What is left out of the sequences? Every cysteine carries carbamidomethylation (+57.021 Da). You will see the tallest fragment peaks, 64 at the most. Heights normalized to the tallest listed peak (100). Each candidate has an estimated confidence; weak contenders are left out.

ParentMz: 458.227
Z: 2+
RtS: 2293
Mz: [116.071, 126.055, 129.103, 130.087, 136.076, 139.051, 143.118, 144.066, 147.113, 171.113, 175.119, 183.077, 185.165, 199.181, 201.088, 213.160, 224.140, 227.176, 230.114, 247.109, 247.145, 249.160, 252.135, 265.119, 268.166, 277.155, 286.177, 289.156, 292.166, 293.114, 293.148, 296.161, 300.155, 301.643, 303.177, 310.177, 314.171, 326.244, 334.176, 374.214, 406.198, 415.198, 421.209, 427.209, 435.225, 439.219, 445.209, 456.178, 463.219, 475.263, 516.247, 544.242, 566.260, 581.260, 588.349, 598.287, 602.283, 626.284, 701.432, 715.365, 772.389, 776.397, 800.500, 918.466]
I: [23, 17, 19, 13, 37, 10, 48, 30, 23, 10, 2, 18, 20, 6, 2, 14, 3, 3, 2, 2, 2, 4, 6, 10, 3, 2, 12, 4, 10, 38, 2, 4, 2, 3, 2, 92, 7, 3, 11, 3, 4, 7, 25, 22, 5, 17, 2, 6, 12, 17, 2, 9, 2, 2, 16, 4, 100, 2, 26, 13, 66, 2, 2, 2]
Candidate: (ac)-TGLYEYK, 0.99
Matched intensity: 75% | Cleavages seen: 6 of 6 | Protein match: Phosphatidylcholine transfer protein (PCTP, Q9UKL6) | Residues: 49-55 | Order taken from the database: none
Labelled peaks:
a1+	116.071
y1-H2O+	129.103
y1-NH3+	130.087
Imm-Y	136.076
GL-CO internal	143.118
b1+	144.066
y1+	147.113
GL internal	171.113
b2-H2O+	183.077
b2+	201.088
LY-CO internal	249.160
YE-CO internal	265.119
LY internal	277.155
a3+	286.177
y2-H2O+	292.166
YE internal	293.114
y2-NH3+	293.148
b3-H2O+	296.161
y4++	301.643
y2+	310.177
b3+	314.171
GLY internal	334.176
LYE internal	406.198
y3-H2O+	421.209
y3+	439.219
YEY internal	456.178
GLYE internal	463.219
y4+	602.283
y5+	715.365
y6+	772.389

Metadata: The sample originates from Homo sapiens. The proteins underwent trypsin digestion. Fragmentation method: HCD.